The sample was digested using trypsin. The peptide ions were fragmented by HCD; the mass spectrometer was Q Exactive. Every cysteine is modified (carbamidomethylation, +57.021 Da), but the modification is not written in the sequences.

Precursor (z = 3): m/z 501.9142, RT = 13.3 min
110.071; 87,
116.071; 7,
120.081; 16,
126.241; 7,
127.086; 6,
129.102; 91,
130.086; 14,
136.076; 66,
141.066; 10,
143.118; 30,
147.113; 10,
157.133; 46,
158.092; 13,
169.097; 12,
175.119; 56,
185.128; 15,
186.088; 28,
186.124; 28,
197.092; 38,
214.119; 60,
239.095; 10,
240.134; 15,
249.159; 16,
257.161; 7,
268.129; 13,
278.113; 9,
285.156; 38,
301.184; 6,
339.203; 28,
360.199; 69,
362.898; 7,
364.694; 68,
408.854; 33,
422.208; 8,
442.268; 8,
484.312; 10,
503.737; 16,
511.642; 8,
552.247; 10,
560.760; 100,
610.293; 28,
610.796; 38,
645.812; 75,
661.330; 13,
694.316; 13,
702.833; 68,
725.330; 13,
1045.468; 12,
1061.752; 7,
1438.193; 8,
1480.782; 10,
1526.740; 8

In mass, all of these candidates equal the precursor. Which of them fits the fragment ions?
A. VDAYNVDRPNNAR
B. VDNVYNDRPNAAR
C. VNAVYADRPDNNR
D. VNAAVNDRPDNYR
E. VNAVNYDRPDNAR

Answer: E
Number of matched b and y ions: 3 for A, 2 for B, 7 for C, 6 for D and 12 for E.

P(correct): 0.99
Peak assignments:
| m/z | ion |
|---|---|
| 175.12 | y1 |
| 360.20 | y3 |
| 364.69 | y6(2+) |
| 422.21 | y7(2+) |
| 503.74 | y8(2+) |
| 560.76 | y9(2+) |
| 610.29 | y10(2+) |
| 645.81 | y11(2+) |
| 702.83 | y12(2+) |
| 214.12 | b2 |
| 285.16 | b3 |
| 661.33 | b6 |
| 158.09 | y1-NH3 |
| 552.25 | y9-NH3(2+) |
| 694.32 | y12-NH3(2+) |
| 197.09 | b2-NH3 |
| 268.13 | b3-NH3 |
| 186.12 | a2 |
| 257.16 | a3 |
| 186.09 | internal-NA |
| 278.11 | internal-NY |
| 136.08 | imm. Y |
| 610.80 | y10(2+) iso1 |